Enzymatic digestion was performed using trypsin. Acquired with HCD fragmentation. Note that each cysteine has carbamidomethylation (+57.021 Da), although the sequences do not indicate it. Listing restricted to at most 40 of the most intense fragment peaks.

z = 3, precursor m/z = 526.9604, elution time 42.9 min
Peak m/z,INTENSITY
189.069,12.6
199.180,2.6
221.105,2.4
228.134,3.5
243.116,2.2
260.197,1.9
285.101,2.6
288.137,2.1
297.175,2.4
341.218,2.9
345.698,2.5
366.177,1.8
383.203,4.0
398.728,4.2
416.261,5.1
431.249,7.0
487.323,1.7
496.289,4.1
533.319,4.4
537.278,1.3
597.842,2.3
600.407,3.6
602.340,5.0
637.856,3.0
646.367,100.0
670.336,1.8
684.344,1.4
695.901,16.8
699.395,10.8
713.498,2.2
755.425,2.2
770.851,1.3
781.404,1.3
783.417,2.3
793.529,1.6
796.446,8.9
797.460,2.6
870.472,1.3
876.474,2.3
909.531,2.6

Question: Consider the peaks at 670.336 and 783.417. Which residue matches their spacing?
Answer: Here the gap is 113.081, a match for leucine or isoleucine (L/I) with its residue mass of 113.084.

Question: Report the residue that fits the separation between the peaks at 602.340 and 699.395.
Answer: Gap of 97.055 observed, consistent with residue mass 97.053 for proline (P).

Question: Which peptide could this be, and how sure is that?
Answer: GMVPERLPPWLQR
Confidence: very high, 99%

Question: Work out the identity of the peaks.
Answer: 189.069 -> b2, 288.137 -> b3, 383.203 -> b7-H2O 2+, 398.728 -> y6 2+, 416.261 -> y3, 431.249 -> y10 3+, 496.289 -> internal-PERL, 533.319 -> y8 2+, 597.842 -> y9 2+, 602.340 -> y4, 637.856 -> y10-NH3 2+, 646.367 -> y10 2+, 670.336 -> b6, 695.901 -> y11 2+, 699.395 -> y5, 755.425 -> a7, 783.417 -> b7, 796.446 -> y6, 909.531 -> y7